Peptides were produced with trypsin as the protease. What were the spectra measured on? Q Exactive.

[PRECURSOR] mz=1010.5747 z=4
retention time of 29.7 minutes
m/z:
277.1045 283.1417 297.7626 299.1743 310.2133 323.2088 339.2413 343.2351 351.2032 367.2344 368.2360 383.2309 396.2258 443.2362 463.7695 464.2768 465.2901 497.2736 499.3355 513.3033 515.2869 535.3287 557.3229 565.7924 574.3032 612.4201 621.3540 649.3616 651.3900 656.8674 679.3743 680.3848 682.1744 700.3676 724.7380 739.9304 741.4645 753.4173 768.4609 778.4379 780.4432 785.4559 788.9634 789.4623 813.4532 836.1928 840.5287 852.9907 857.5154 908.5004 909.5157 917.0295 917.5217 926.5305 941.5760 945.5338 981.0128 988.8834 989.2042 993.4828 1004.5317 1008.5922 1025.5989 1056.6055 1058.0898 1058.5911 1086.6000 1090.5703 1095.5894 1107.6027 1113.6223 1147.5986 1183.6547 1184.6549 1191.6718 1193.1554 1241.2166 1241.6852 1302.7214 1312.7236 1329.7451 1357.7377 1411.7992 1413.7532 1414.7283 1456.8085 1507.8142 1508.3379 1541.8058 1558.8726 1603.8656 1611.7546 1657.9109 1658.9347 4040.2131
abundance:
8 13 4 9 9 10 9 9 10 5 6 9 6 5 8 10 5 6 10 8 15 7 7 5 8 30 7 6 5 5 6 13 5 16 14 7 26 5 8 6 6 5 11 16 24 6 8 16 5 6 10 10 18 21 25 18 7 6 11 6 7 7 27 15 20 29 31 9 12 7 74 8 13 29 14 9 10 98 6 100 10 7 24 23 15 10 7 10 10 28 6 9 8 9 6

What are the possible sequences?
GTVKENAILVPQRAVQQGPQGPIVFVAGAGDTVEIRPVK
Match probability: 99%

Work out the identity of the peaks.
mz,ion
283.1417,internal QGP
299.1743,internal NAI
310.2133,internal LVP
343.2351,y3+
367.2344,internal GPIV
368.2360,b4-H2O+
396.2258,internal QGPI
463.7695,b9++
497.2736,b5-H2O+
499.3355,y4+
513.3033,b10++
515.2869,b5+
557.3229,y10++
612.4201,y5+
621.3540,y12++
656.8674,y13++
680.3848,internal PQRAVQ
700.3676,b7+
724.7380,b21+++
741.4645,y6+
780.4432,b15-NH3++
785.4559,a8+
788.9634,b15++
789.4623,b15++ M+1
813.4532,b8+
840.5287,y7+
852.9907,b16++
908.5004,b17-NH3++
909.5157,b9-NH3+
917.0295,b17++
926.5305,b9+
941.5760,y8+
945.5338,b18++
1025.5989,b10+
1056.6055,y9+
1058.0898,b20++
1058.5911,b20++ M+1
1086.6000,b21++
1095.5894,y22-NH3++
1113.6223,y10+
1184.6549,y11+
1191.6718,b23++
1241.2166,b24++
1241.6852,y12+
1312.7236,y13+
1411.7992,y14+
1507.8142,y29++
1558.8726,y15+
1657.9109,y16+

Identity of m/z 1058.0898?
It is b20++ at m/z 1058.0898: the first 20 residues (GTVKENAILVPQRAVQQGPQ), charge 2+.